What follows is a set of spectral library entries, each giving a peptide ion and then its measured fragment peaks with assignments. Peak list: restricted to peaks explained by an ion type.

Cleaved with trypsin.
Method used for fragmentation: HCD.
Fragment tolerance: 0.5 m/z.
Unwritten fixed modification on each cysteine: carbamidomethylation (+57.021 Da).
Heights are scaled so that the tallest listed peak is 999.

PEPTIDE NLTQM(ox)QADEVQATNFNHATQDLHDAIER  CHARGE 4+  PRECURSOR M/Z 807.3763
-----
175.14(418) "y1"
200.23(988) "a2"
228.17(999) "b2"
488.35(502) "y4"
603.40(583) "y5"
740.44(429) "y6"
803.38(350) "b7"
833.97(401) "y14^2"
853.64(376) "y7"
941.60(804) "y16^2"
976.89(743) "y17^2"
1041.31(589) "y18^2"
1197.75(496) "y10"
-----
Est. probability: 99%